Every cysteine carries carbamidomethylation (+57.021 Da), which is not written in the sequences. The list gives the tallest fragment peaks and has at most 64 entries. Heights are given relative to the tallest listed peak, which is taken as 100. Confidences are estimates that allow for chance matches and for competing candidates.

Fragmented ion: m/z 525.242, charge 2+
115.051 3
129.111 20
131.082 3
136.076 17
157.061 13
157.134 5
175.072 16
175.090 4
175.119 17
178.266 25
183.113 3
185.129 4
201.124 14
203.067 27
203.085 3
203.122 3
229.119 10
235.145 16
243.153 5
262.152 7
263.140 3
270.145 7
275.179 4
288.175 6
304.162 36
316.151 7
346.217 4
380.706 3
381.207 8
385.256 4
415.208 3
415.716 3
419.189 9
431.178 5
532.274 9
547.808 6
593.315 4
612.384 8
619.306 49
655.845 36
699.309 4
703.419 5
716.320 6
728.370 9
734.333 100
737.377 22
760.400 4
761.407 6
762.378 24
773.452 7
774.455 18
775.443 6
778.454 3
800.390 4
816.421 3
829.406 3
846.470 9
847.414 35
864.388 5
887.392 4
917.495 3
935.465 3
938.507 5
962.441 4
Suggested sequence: SDIDSLDER
Reliability: firm, 99%
Formula: C41H68N12O20 | Intensity explained: 49% | Bond coverage: 8 of 8 | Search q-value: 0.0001 | Protein match: Probable acriflavin resistance protein (Transporter protein) (RHE_CH03299, Q2K523) | Position in protein: 1070-1078 | Taxon: Rhizobium etli
Annotation:
115.051 3 n/a
129.111 20 n/a
131.082 3 n/a
136.076 17 n/a
157.061 13 n/a
157.134 5 n/a
175.072 16 a2
175.090 4 n/a
175.119 17 y1
178.266 25 n/a
183.113 3 int. SL-18
185.129 4 n/a
201.124 14 int. SL
203.067 27 b2
203.085 3 n/a
203.122 3 n/a
229.119 10 int. DI
235.145 16 n/a
243.153 5 n/a
262.152 7 n/a
263.140 3 n/a
270.145 7 n/a
275.179 4 n/a
288.175 6 n/a
304.162 36 y2
316.151 7 b3
346.217 4 n/a
380.706 3 n/a
381.207 8 n/a
385.256 4 n/a
415.208 3 y7-18^2
415.716 3 n/a
419.189 9 y3
431.178 5 b4
532.274 9 y4
547.808 6 n/a
593.315 4 n/a
612.384 8 n/a
619.306 49 y5
655.845 36 n/a
699.309 4 n/a
703.419 5 n/a
716.320 6 y6-18
728.370 9 n/a
734.333 100 y6
737.377 22 n/a
760.400 4 n/a
761.407 6 n/a
762.378 24 n/a
773.452 7 n/a
774.455 18 n/a
775.443 6 n/a
778.454 3 n/a
800.390 4 n/a
816.421 3 n/a
829.406 3 y7-18
846.470 9 n/a
847.414 35 y7
864.388 5 n/a
887.392 4 n/a
917.495 3 n/a
935.465 3 n/a
938.507 5 n/a
962.441 4 y8

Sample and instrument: Organism: Rhizobium etli CFN 42. Comparative proteomics of Rhizobium etli CFN42 grown free-living for 6 h in ammonium-succinate minimal medium versus bacteroids isolated from Phaseolus vulgaris nodules at 18 days post-inoculation. Protein profiles were used to identify condition-specific isoenzymes and to infer transcriptional regulatory networks for each state. Conditions of this sample: strain: CFN42; material: free-living cells; setting: free-living culture; time: 6 h growth; medium: minimal medium with ammonium chloride and succinate. Digestion: trypsin. Fragmentation was carried out by HCD, with LTQ as the instrument.